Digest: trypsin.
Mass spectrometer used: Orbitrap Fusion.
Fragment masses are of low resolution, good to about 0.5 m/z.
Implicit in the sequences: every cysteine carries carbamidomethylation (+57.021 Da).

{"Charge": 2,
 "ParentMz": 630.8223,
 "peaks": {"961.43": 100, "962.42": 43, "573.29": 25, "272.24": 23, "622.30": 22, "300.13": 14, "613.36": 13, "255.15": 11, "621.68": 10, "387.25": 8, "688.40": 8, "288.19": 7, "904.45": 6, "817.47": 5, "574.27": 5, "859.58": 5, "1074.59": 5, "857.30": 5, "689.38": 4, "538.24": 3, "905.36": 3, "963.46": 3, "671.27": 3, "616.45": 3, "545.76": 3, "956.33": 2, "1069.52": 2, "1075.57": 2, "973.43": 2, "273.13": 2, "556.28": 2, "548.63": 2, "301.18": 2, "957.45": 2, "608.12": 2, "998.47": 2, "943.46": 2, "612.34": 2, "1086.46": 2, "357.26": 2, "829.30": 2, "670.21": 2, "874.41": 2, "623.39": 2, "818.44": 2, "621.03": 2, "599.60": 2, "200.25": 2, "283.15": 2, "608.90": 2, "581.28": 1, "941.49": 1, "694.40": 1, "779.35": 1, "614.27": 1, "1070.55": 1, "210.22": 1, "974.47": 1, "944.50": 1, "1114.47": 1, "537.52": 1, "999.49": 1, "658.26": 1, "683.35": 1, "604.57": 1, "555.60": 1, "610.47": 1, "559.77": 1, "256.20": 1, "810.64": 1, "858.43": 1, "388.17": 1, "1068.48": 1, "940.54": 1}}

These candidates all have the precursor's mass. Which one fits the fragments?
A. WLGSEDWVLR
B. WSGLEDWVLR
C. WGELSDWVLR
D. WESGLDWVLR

It is A, WLGSEDWVLR.

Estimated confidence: 99%
Ions assigned: {"272.24": "a2", "288.19": "y2", "300.13": "b2", "387.25": "y3", "388.17": "y3 13C", "573.29": "b5 or y4", "621.68": "parent-H2O++", "817.47": "y6", "818.44": "y6 13C", "857.30": "b7-NH3", "858.43": "b7-NH3 13C", "904.45": "y7", "905.36": "y7 13C", "961.43": "y8", "962.42": "y8 13C", "973.43": "b8", "974.47": "b8 13C", "1069.52": "b9-NH3", "1070.55": "b9-NH3 13C", "1074.59": "y9", "1075.57": "y9 13C"}